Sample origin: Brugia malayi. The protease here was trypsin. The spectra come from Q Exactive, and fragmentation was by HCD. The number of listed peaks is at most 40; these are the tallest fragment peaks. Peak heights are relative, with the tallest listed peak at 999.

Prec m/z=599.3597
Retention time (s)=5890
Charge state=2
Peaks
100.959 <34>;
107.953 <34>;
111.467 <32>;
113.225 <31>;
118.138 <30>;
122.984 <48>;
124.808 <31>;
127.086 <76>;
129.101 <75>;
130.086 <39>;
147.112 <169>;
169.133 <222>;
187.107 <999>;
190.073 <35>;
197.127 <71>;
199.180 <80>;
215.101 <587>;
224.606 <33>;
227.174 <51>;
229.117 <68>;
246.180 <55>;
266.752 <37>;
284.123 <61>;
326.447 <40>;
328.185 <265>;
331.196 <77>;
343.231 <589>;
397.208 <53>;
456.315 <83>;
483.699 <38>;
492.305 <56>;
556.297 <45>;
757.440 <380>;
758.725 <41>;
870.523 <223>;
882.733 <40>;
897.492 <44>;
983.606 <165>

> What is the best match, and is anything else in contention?
DVLLDSVLPVK
How sure: near certain, 99%

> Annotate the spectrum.
m/z 147.112: y(1)
m/z 246.180: y(2)
m/z 343.231: y(3)
m/z 456.315: y(4)
m/z 757.440: y(7)
m/z 870.523: y(8)
m/z 983.606: y(9)
m/z 492.305: y(9)++
m/z 215.101: b(2)
m/z 328.185: b(3)
m/z 556.297: b(5)
m/z 129.101: y(1)-H2O
m/z 130.086: y(1)-NH3
m/z 187.107: a(2)
m/z 169.133: int PV-CO
m/z 197.127: int PV
m/z 199.180: int LL-CO
m/z 227.174: int LL
m/z 229.117: int LD

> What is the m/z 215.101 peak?
The m/z 215.101 peak is b(2), meaning the first 2 residues (DV), charge 1+.

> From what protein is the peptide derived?
Bm5135, isoform d (Bm5135, A0A1P6C4D6), residues 602 to 612; number of other genes with the same peptide: 2.

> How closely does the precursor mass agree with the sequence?
The theoretical m/z is 599.3581, which gives an error of +2.7 ppm.